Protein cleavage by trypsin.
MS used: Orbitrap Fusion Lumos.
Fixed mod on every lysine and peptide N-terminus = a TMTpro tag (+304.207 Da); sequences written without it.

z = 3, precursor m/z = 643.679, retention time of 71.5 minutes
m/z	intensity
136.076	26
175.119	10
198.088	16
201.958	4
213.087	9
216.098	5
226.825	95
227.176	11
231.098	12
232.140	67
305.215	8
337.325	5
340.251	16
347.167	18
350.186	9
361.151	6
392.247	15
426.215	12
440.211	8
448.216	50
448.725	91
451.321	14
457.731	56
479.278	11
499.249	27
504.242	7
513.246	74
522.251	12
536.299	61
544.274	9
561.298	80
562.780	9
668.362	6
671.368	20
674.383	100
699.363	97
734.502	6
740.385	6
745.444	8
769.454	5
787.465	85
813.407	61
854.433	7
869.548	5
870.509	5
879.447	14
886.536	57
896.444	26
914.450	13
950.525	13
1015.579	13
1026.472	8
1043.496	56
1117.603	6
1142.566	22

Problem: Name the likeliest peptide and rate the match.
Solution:
1. SSGYNTEVILLTDGR (99%)

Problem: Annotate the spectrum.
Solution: imm(Y) at 136.076; y1 at 175.119; internal-TE-H2O at 213.087; y4-NH3²⁺ at 216.098; internal-IL at 227.176; internal-TE at 231.098; y2 at 232.140; tag ion at 305.215; y3 at 347.167; b1 at 392.247; y4 at 448.216; b2 at 479.278; b3 at 536.299; y5-NH3 at 544.274; y5 at 561.298; a4 at 671.368; y6 at 674.383; b4 at 699.363; y7-H2O at 769.454; y7 at 787.465; b5 at 813.407; y8 at 886.536; b6-H2O at 896.444; b6 at 914.450; y9 at 1015.579; b7-NH3 at 1026.472; b7 at 1043.496; b8 at 1142.566

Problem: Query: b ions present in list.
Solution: b1, b2, b3, b4, b5, b6, b7 and b8.

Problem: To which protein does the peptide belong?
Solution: Uncharacterized protein (Bd3701, Q6MH57), residues 127 to 141.

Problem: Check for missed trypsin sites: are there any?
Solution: There are none.

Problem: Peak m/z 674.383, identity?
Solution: The signal at m/z 674.383 is annotated y6: the last 6 residues (LLTDGR), charge 1+.